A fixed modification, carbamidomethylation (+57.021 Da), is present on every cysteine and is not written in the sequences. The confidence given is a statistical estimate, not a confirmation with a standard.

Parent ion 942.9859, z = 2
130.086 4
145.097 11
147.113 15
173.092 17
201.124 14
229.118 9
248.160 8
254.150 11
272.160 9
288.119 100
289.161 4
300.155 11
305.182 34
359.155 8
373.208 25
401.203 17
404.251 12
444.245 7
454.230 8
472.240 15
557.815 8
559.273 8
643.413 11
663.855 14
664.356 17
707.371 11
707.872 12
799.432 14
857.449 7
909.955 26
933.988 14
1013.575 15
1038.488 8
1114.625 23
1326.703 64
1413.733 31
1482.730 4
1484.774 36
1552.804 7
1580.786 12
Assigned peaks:
- y1-NH3, 130.086
- a2, 145.097
- y1, 147.113
- b2, 173.092
- int(DI-CO), 201.124
- int(DI), 229.118
- y2, 248.160
- int(IAS-H2O), 254.150
- int(IAS), 272.160
- b3, 288.119
- int(ADI), 300.155
- y3, 305.182
- a4, 373.208
- b4, 401.203
- y4, 404.251
- a5, 444.245
- b5-H2O, 454.230
- b5, 472.240
- y10(2+), 557.815
- b6, 559.273
- y12(2+), 663.855
- y12(2+) 13C, 664.356
- y13(2+), 707.371
- y13(2+) 13C, 707.872
- y15(2+), 799.432
- precursor-H2O(2+), 933.988
- y9, 1013.575
- y10, 1114.625
- y12, 1326.703
- y13, 1413.733
- y14, 1484.774
- a15, 1552.804
- b15, 1580.786
Interpretation: TADIASPDTPRENIVGTK, firm
Elemental formula: C79H133N23O30; Monoisotopic mass: 1883.9589 Da; Explained intensity: 90%; Cleavages seen: 11 of 17; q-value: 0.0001; Protein: 3-isopropylmalate dehydrogenase (leuB, A3DHI2); Location: 334-351; Measured neutral mass: 1883.957 Da

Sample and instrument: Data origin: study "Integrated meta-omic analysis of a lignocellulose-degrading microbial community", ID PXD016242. Recorded for this sample: organism: SEM1b microbial consortium (Ruminiclostridium thermocellum, Coprothermobacter proteolyticus, Methanothermobacter thermautotrophicus and others); material: cells from culture; medium: spruce cellulose medium; time: 23 h. The protease used was trypsin. Acquired on Q Exactive with HCD.